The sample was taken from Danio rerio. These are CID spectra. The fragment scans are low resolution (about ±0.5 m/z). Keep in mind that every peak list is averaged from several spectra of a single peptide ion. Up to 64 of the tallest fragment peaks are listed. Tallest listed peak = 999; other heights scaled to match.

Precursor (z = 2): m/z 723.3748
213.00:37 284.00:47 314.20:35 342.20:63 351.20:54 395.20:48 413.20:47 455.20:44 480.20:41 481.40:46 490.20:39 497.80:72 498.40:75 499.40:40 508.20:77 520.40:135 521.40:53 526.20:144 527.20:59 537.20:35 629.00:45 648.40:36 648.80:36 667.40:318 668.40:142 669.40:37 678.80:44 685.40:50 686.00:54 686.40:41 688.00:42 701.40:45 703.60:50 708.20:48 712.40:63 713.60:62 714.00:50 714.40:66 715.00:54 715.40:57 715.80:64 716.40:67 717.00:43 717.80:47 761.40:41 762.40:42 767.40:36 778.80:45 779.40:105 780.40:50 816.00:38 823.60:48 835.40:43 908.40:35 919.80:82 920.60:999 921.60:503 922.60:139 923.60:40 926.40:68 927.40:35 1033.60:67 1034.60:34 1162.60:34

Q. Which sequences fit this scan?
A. APDELPGVFPFTR (confidence 99%)

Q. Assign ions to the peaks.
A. b(3) = 284.00, b(4)-H2O = 395.20, b(4) = 413.20, a(5) = 498.40, b(5)-H2O = 508.20, y(4) = 520.40, y(4) M+1 = 521.40, b(5) = 526.20, b(5) M+1 = 527.20, y(5) = 667.40, y(5) M+1 = 668.40, b(8)-H2O = 761.40, b(8) = 779.40, b(8) M+1 = 780.40, y(7) = 823.60, b(9)-H2O = 908.40, y(8) = 920.60, y(8) M+1 = 921.60, b(9) = 926.40, b(9) M+1 = 927.40, y(9) = 1033.60, y(9) M+1 = 1034.60, y(10) = 1162.60

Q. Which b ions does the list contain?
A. b3, b4, b5, b8 and b9.

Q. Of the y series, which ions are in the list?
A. y4, y5, y7, y8, y9 and y10.

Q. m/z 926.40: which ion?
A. At m/z 926.40 the ion is b(9), which denotes the first 9 residues (APDELPGVF), charge 1+.